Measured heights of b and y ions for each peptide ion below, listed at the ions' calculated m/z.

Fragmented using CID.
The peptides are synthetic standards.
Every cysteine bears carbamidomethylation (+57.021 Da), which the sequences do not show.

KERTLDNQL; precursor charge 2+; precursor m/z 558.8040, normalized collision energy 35
258.145 19 b2
260.160 55 y2
372.206 74 b6++
374.203 240 y3
414.246 111 b3
429.227 259 b7++
489.230 19 y4
493.257 980 b8++
494.757 19 y8++
515.294 55 b4
628.378 148 b5
703.362 37 y6
743.405 999 b6
857.448 240 b7
859.463 166 y7
988.506 204 y8

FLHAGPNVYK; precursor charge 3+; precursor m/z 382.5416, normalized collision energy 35
147.113 100 y1
199.613 10 b3++
205.126 40 y3++
235.132 30 b4++
261.160 50 b2
263.642 120 b5++
310.176 999 y2
312.169 150 b6++
339.184 190 y6++
369.190 230 b7++
374.703 140 y7++
398.219 200 b3
409.245 549 y3
418.724 200 b8++
443.233 719 y8++
469.256 80 b4
500.256 759 b9++
523.287 350 y4
526.277 400 b5
620.340 150 y5
623.330 30 b6
677.362 60 y6
737.373 190 b7
748.399 80 y7
836.441 80 b8

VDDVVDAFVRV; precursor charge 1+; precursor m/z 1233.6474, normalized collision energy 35
520.324 20 y4
591.361 659 y5
706.388 30 y6
714.330 20 b7
805.457 90 y7
861.399 40 b8
904.525 619 y8
1019.552 999 y9
1116.568 160 b10
1134.579 609 y10

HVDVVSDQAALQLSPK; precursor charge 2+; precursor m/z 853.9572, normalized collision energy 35
244.166 30 y2
331.198 160 y3
352.162 130 b3
444.282 60 y4
451.230 360 b4
511.749 20 b10++
550.298 430 b5
568.291 20 b11++
572.340 180 y5
637.330 100 b6
685.424 160 y6
688.862 80 b13++
752.357 350 b7
756.461 210 y7
827.499 220 y8
880.416 120 b8
951.453 170 b9
955.557 370 y9
1022.490 210 b10
1070.584 240 y10
1135.574 260 b11
1157.616 999 y11
1256.684 669 y12
1263.633 160 b12
1355.753 190 y13
1376.717 280 b13
1463.749 240 b14
1470.780 909 y14
1569.848 60 y15

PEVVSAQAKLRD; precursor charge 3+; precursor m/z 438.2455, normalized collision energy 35
227.103 140 b2
290.146 10 y2
301.685 10 y5++
326.171 60 b3
401.233 40 y7++
403.230 60 y3
425.239 10 b4
444.749 130 y8++
494.283 360 y9++
531.325 40 y4
543.817 999 y10++
602.362 60 y5
608.338 210 y11++
730.421 20 y6
888.490 30 y8

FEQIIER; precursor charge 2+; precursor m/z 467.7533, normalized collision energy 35
175.119 60 y1
277.118 480 b2
304.162 160 y2
329.698 80 y5++
394.219 10 y6++
405.177 260 b3
417.246 360 y3
518.261 120 b4
530.330 430 y4
631.345 60 b5
658.388 999 y5
760.388 30 b6
787.431 60 y6

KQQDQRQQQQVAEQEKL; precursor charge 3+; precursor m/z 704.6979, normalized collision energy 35
257.161 10 b2
260.197 30 y2
389.239 20 y3
456.736 10 b7++
500.246 260 b4
517.298 30 y4
520.765 30 b8++
584.794 50 b9++
628.305 20 b5
646.341 30 y5
648.824 60 b10++
717.378 90 y6
733.877 90 b12++
742.894 20 y12++
784.406 40 b6
798.398 380 b13++
806.924 340 y13++
816.446 50 y7
862.427 150 b14++
864.437 50 y14++
912.465 50 b7
926.948 999 b15++
928.466 140 y15++
944.505 20 y8
990.996 80 b16++
992.496 200 y16++
1040.523 20 b8
1072.563 10 y9
1168.582 10 b9

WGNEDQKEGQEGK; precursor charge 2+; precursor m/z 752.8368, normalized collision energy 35
244.108 95 b2
324.153 48 y6++
333.177 143 y3
358.151 143 b3
452.230 48 y8++
461.235 71 y4
487.194 190 b4
509.744 48 y9++
518.257 951 y5
522.723 24 b9++
574.265 95 y10++
602.221 809 b5
631.286 928 y11++
647.299 856 y6
651.273 119 b11++
659.797 928 y12++
679.784 95 b12++
730.279 285 b6
775.394 547 y7
858.374 285 b7
903.453 999 y8
987.417 380 b8
1018.480 666 y9
1044.438 119 b9
1147.523 262 y10
1172.497 262 b10
1261.566 71 y11
1301.539 642 b11
1318.587 95 y12
1358.561 95 b12

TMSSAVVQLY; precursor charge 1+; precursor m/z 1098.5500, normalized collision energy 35
423.224 20 y3
478.197 10 b5
522.292 40 y4
577.265 120 b6
621.361 20 y5
676.333 190 b7
692.398 10 y6
779.430 20 y7
804.392 210 b8
866.462 40 y8
917.476 999 b9

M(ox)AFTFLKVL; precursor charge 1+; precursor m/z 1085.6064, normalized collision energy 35
359.265 20 y3
366.148 20 b3
467.196 20 b4
472.349 30 y4
614.264 70 b5
619.418 30 y5
720.465 40 y6
727.348 220 b6
855.443 140 b7
867.534 20 y7
954.512 999 b8